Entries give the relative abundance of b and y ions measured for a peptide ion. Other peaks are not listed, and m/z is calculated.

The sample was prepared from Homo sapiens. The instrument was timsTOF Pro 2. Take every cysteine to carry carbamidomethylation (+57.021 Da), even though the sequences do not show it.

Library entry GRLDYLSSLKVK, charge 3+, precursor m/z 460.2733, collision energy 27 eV
246.18 / 313 y2,
374.28 / 295 y3,
387.76 / 132 y7++,
442.24 / 999 b4,
487.36 / 191 y4,
574.39 / 515 y5,
605.30 / 430 b5,
616.85 / 357 b11++,
661.40 / 238 y11++,
661.42 / 852 y6,
718.39 / 202 b6,
774.51 / 67 y7,
805.42 / 124 b7,
892.45 / 124 b8,
1005.54 / 184 b9

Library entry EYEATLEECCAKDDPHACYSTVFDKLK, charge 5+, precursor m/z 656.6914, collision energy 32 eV
260.20 / 243 y2,
293.11 / 228 b2,
325.70 / 279 y5++,
388.29 / 368 y3,
422.16 / 238 b3,
469.27 / 418 y8++,
493.19 / 145 b4,
503.32 / 383 y4,
650.39 / 999 y5,
666.34 / 221 y11++,
707.32 / 276 b6,
734.87 / 281 y12++,
749.46 / 51 y6,
783.39 / 910 y13++,
800.32 / 140 b13++,
836.37 / 157 b7,
850.50 / 150 y7,
898.42 / 195 y15++,
937.54 / 330 y8,
962.47 / 355 y16++,
1010.41 / 269 b17++,
1100.60 / 198 y9,
1158.02 / 170 y19++,
1260.63 / 66 y10,
1315.53 / 185 b22++,
1331.67 / 91 y11,
1343.60 / 215 y22++,
1680.81 / 112 y14

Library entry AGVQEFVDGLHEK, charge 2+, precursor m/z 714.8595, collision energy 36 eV
356.19 / 999 b4,
413.21 / 676 y3,
485.24 / 815 b5,
583.32 / 438 y5,
698.35 / 423 y6,
797.42 / 261 y7,
944.48 / 815 y8,
1073.53 / 553 y9,
1153.56 / 722 b11,
1201.58 / 307 y10

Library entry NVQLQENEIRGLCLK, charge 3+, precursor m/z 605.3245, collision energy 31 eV
260.20 / 357 y2,
342.18 / 384 b3,
420.23 / 314 y3,
455.26 / 335 b4,
533.31 / 175 y4,
551.81 / 234 y9++,
583.32 / 501 b5,
590.33 / 178 y5,
616.33 / 83 y10++,
680.36 / 378 y11++,
736.90 / 999 y12++,
746.43 / 301 y6,
800.93 / 860 y13++,
826.41 / 194 b7,
834.43 / 437 b14++,
850.46 / 467 y14++,
859.52 / 123 y7,
988.56 / 169 y8,
1102.60 / 200 y9,
1231.65 / 65 y10,
1359.70 / 203 y11

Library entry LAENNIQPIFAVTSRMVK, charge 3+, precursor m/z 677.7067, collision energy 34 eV
314.17 / 558 b3,
361.20 / 434 y6++,
428.21 / 177 b4,
519.79 / 324 y9++,
533.32 / 370 y4,
542.26 / 339 b5,
620.35 / 350 y5,
624.86 / 761 y11++,
655.34 / 185 b6,
688.89 / 622 y12++,
721.40 / 320 y6,
745.43 / 452 y13++,
783.40 / 419 b7,
802.45 / 347 y14++,
820.47 / 332 y7,
859.47 / 313 y15++,
891.51 / 283 y8,
893.47 / 460 b16++,
924.00 / 999 y16++,
959.51 / 592 y17++,
993.54 / 256 b9,
1038.58 / 305 y9,
1140.60 / 275 b10,
1151.66 / 215 y10,
1211.64 / 204 b11,
1248.71 / 290 y11,
1376.77 / 143 y12

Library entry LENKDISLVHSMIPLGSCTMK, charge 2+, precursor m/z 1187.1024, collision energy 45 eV
796.37 / 647 y7,
893.42 / 205 y8,
913.50 / 999 b8,
1361.64 / 197 y12,
1367.70 / 74 b12

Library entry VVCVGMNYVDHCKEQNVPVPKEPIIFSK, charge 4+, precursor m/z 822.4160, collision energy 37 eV
234.14 / 459 y2,
359.17 / 999 b3,
458.24 / 362 b4,
494.30 / 437 y4,
529.82 / 130 y9++,
677.41 / 788 y12++,
704.43 / 497 y6,
760.35 / 691 b7,
781.85 / 481 b13++,
833.48 / 524 y7,
927.03 / 545 y16++,
1022.48 / 49 b9,
1058.62 / 308 y9,
1137.51 / 470 b10,
1254.75 / 140 y11

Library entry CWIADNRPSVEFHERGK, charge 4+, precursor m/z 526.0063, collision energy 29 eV
313.67 / 459 y5++,
347.12 / 746 b2,
360.24 / 100 y3,
387.21 / 792 y6++,
451.73 / 475 y7++,
460.20 / 410 b3,
489.28 / 482 y4,
501.26 / 352 y8++,
507.23 / 176 b8++,
550.75 / 299 b9++,
593.30 / 632 y10++,
626.34 / 547 y5,
646.27 / 207 b5,
664.81 / 586 b11++,
728.38 / 295 y12++,
773.41 / 184 y6,
785.89 / 467 y13++,
821.41 / 999 y14++,
877.95 / 643 y15++,
902.45 / 482 y7,
916.41 / 195 b7,
1001.52 / 276 y8,
1100.49 / 88 b9,
1185.60 / 168 y10

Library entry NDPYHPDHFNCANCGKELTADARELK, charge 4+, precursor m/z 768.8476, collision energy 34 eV
327.13 / 580 b3,
490.19 / 536 b4,
562.23 / 610 b9++,
616.38 / 999 y5,
627.25 / 881 b5,
665.87 / 573 y12++,
731.40 / 536 y6,
791.81 / 470 b13++,
802.44 / 793 y7,
838.43 / 698 y15++,
903.49 / 514 y8,
976.39 / 735 b8,
1016.57 / 757 y9,
1028.90 / 757 b17++,
1145.62 / 646 y10,
1223.57 / 162 y21++,
1229.00 / 624 b21++

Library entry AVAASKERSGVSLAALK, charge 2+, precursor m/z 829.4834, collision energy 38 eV
402.27 / 999 y4,
602.39 / 471 y6,
758.48 / 240 y8,
813.46 / 671 b8,
900.49 / 328 b9,
1056.58 / 80 b11,
1130.65 / 807 y11,
1398.77 / 887 b15

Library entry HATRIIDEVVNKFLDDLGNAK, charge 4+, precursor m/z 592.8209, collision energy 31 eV
209.10 / 708 b2,
404.23 / 683 b7++,
502.30 / 619 y5,
518.28 / 746 b9++,
560.80 / 809 y10++,
567.82 / 822 b10++,
579.34 / 651 b5,
617.33 / 708 y6,
624.84 / 904 b11++,
688.89 / 405 b12++,
716.89 / 455 y13++,
732.35 / 936 y7,
781.41 / 999 y14++,
807.45 / 228 b7,
845.44 / 835 y8,
933.99 / 531 b16++,
936.49 / 430 b8,
992.50 / 613 y9,
1019.04 / 740 b18++,
1035.56 / 519 b9,
1120.60 / 493 y10,
1134.63 / 424 b10,
1234.64 / 322 y11

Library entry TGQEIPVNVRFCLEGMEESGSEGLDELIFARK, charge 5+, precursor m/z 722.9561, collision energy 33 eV
521.32 / 983 y4,
529.26 / 602 b5,
581.33 / 983 y10++,
701.35 / 840 b12++,
717.88 / 666 y13++,
725.38 / 682 b7,
747.49 / 491 y6,
757.89 / 904 b13++,
761.40 / 389 y14++,
825.92 / 872 y15++,
850.92 / 999 b15++,
890.44 / 674 y16++,
984.47 / 380 y18++,
991.56 / 745 y8,
1045.49 / 769 b18++,
1094.60 / 721 b10

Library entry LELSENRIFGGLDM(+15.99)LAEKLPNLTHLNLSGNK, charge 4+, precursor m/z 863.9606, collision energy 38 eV
318.18 / 671 y3,
356.22 / 578 b3,
405.21 / 771 y4,
441.74 / 999 y8++,
492.27 / 778 y9++,
518.29 / 500 y5,
572.29 / 564 b5,
632.34 / 507 y6,
654.36 / 657 y12++,
665.36 / 321 b12++,
710.90 / 720 y13++,
722.88 / 992 b13++,
745.42 / 735 y7,
796.39 / 949 b14++,
839.47 / 657 y15++,
874.99 / 699 y16++,
882.48 / 578 y8,
931.53 / 678 y17++,
952.97 / 442 b17++,
983.53 / 221 y9,
1062.56 / 742 y19++,
1096.61 / 300 y10,
1102.59 / 64 b9,
1159.61 / 514 b10,
1216.63 / 571 b11,
1249.66 / 571 y23++,
1307.71 / 642 y12